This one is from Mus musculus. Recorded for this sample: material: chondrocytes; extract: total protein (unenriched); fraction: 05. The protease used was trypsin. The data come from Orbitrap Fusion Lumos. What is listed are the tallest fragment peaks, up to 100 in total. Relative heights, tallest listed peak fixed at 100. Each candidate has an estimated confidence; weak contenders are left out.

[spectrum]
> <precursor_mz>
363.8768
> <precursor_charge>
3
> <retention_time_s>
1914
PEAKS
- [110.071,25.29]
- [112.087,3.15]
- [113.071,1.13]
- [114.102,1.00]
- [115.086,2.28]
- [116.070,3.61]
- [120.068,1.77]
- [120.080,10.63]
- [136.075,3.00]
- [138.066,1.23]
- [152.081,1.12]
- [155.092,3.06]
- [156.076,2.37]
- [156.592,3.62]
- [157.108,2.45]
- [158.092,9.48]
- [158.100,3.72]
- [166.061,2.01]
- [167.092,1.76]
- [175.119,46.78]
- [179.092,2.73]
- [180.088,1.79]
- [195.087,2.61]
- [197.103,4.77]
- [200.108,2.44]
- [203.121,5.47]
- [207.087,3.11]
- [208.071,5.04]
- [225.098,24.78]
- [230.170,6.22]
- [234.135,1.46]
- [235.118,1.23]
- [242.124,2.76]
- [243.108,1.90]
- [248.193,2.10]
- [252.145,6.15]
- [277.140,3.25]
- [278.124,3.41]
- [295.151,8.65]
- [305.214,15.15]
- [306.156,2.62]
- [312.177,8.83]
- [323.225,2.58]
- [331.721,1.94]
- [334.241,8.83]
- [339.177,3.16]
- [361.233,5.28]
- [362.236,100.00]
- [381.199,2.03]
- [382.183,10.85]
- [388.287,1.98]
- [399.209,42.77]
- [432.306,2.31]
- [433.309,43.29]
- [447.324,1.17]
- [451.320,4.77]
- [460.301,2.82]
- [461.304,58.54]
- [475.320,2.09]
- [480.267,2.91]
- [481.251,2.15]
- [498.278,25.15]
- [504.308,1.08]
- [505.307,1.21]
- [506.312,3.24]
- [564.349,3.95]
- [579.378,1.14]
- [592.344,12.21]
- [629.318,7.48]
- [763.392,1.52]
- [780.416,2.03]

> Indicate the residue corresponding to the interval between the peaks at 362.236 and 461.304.
The separation is 99.068, consistent with valine (V) at residue mass 99.068.

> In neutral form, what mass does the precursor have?
The calculation (m/z − 1.00728) × 3 returns 1088.609 Da.

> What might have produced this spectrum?
1) [+304.2071]-GVMVSHR, probability 0.99

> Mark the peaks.
H immonium 110.071 | R-NH3 immonium 112.087 | y2²⁺ 156.592 | y1-H2O 157.108 | y1-NH3 158.092 | y1 175.119 | int(SH-CO) 197.103 | y3²⁺ 200.108 | int(SH-H2O) 207.087 | int(SH) 225.098 | y2-NH3 295.151 | tag ion 305.214 | y5-H2O²⁺ 306.156 | y2 312.177 | a1 334.241 | b1 362.236 | y3-H2O 381.199 | y3-NH3 382.183 | y3 399.209 | a2 433.309 | b2 461.304 | y4-H2O 480.267 | y4-NH3 481.251 | y4 498.278 | a3 564.349 | b3 592.344 | y5 629.318

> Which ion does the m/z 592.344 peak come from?
The signal at m/z 592.344 corresponds to b3, namely the first 3 residues (GVM), charge 1+.